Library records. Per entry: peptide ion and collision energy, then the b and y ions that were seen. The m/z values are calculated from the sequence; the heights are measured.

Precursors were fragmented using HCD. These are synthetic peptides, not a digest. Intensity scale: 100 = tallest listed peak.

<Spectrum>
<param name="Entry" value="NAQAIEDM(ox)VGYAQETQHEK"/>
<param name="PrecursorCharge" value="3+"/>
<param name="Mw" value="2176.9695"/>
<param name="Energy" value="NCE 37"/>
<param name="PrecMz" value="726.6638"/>
<mz_values>147.113 186.087 271.140 276.155 314.146 385.183 413.214 485.733 541.273 595.775 642.321 645.310 718.827 771.363 889.372 899.422 970.459 1045.462 1133.522 1190.544 1289.612</mz_values>
<intensity_values>10.00 49.00 9.00 17.00 75.00 37.01 74.02 10.00 18.01 12.00 41.99 4.00 5.00 37.01 5.00 33.01 74.02 5.00 31.01 100.00 24.00</intensity_values>
<annotation>"y1" "b2" "y4++" "y2" "b3" "b4" "y3" "y8++" "y4" "y10++" "y5" "y11++" "y12++" "y6" "b8" "y7" "y8" "b10" "y9" "y10" "y11"</annotation>
</Spectrum>

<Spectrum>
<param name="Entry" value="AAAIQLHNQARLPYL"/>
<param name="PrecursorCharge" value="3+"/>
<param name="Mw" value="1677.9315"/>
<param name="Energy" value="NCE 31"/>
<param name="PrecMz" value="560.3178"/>
<mz_values>132.102 143.081 214.119 295.165 327.203 392.218 455.261 505.302 556.304 587.826 612.846 644.368 661.403 676.875 692.894 732.440 733.417 768.936 774.426 804.454 860.499 974.542 1111.601 1224.685 1352.743</mz_values>
<intensity_values>17.00 75.00 31.01 5.00 4.00 26.00 1.00 5.00 37.01 5.00 20.00 7.00 8.00 29.00 4.00 11.00 48.00 100.00 6.00 20.00 8.00 21.00 15.00 7.00 2.00</intensity_values>
<annotation>"y1" "b2" "b3" "y2" "b4" "y3" "b5" "y4" "y9++" "b11++" "y10++" "b12++" "y5" "y11++" "b13++" "y6" "y12++" "y13++" "b14++" "y14++" "y7" "y8" "y9" "y10" "y11"</annotation>
</Spectrum>

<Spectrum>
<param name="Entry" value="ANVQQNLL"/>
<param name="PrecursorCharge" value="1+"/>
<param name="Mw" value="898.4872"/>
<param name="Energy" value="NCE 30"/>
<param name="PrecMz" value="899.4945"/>
<mz_values>186.087 245.186 285.156 413.214 487.287 541.273 655.316 768.400</mz_values>
<intensity_values>100.00 10.00 85.99 43.99 18.01 38.99 21.00 32.01</intensity_values>
<annotation>"b2" "y2" "b3" "b4" "y4" "b5" "b6" "b7"</annotation>
</Spectrum>

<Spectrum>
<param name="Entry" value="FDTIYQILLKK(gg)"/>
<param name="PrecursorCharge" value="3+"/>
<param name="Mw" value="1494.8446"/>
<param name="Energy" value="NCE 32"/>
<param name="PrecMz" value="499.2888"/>
<mz_values>261.156 263.103 308.213 364.150 364.755 389.251 428.784 477.234 502.335 510.316 615.419 640.298 728.503 768.356 856.561 881.440 1019.625 1132.709</mz_values>
<intensity_values>38.99 74.02 5.00 52.00 1.00 72.02 2.00 23.00 83.98 7.00 100.00 14.00 75.98 13.00 18.01 4.00 28.00 1.00</intensity_values>
<annotation>"y1" "b2" "y4++" "b3" "y5++" "y2" "y6++" "b4" "y3" "y7++" "y4" "b5" "y5" "b6" "y6" "b7" "y7" "y8"</annotation>
</Spectrum>

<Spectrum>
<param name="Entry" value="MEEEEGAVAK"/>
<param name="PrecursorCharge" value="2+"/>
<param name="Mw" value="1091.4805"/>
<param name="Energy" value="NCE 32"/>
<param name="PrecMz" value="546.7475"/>
<mz_values>147.113 218.150 261.090 317.218 388.255 390.133 445.277 519.176 574.320 703.362 776.277 832.405 961.447</mz_values>
<intensity_values>10.00 26.00 64.99 18.99 6.00 11.00 30.00 3.00 31.01 36.01 2.00 100.00 50.98</intensity_values>
<annotation>"y1" "y2" "b2" "y3" "y4" "b3" "y5" "b4" "y6" "y7" "b7" "y8" "y9"</annotation>
</Spectrum>

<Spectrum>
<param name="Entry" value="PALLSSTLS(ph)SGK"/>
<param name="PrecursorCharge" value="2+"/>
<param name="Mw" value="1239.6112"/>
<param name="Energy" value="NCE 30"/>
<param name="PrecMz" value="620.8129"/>
<mz_values>147.113 169.097 204.134 282.181 291.166 395.265 458.165 482.297 672.296 759.328 846.360 959.445 1072.529 1143.566</mz_values>
<intensity_values>10.00 100.00 3.00 96.00 7.00 22.00 5.00 9.00 5.00 10.00 47.00 29.00 22.00 12.00</intensity_values>
<annotation>"y1" "b2" "y2" "b3" "y3" "b4" "y4" "b5" "y6" "y7" "y8" "y9" "y10" "y11"</annotation>
</Spectrum>

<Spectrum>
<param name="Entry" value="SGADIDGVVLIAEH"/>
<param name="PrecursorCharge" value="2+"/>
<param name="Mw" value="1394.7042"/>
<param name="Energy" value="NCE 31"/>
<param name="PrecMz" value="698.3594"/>
<mz_values>145.061 156.077 216.098 285.119 331.125 356.156 444.209 469.241 559.236 582.325 681.393 715.326 780.461 814.394 837.483 952.510 1065.594 1180.621</mz_values>
<intensity_values>28.00 66.02 31.01 18.99 100.00 49.00 18.01 26.00 7.00 27.00 40.99 5.00 7.00 4.00 34.01 60.99 11.00 11.00</intensity_values>
<annotation>"b2" "y1" "b3" "y2" "b4" "y3" "b5" "y4" "b6" "y5" "y6" "b8" "y7" "b9" "y8" "y9" "y10" "y11"</annotation>
</Spectrum>

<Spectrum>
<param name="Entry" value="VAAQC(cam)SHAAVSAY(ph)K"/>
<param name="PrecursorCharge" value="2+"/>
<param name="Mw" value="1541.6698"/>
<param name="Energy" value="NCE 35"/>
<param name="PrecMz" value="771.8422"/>
<mz_values>147.113 171.113 242.150 370.208 390.142 461.180 463.710 548.212 587.242 647.280 686.789 718.317 722.308 754.330 789.354 825.367 896.404 926.413 995.473 1013.445 1173.476 1372.572</mz_values>
<intensity_values>23.00 58.98 12.00 9.00 81.98 39.99 6.00 100.00 12.00 28.00 40.99 47.00 22.00 24.00 48.00 35.01 43.99 39.99 23.00 38.99 25.00 9.00</intensity_values>
<annotation>"y1" "b2" "b3" "b4" "y2" "y3" "y8++" "y4" "y10++" "y5" "y12++" "y6" "y13++" "b7" "y7" "b8" "b9" "y8" "b10" "y9" "y10" "y12"</annotation>
</Spectrum>

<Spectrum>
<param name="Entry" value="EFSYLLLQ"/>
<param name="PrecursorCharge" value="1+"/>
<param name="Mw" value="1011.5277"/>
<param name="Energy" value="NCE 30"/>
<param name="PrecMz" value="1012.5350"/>
<mz_values>147.076 260.160 277.118 364.150 527.214 640.298 753.382</mz_values>
<intensity_values>68.41 59.23 34.20 46.04 44.73 100.00 25.00</intensity_values>
<annotation>"y1" "y2" "b2" "b3" "b4" "b5" "b6"</annotation>
</Spectrum>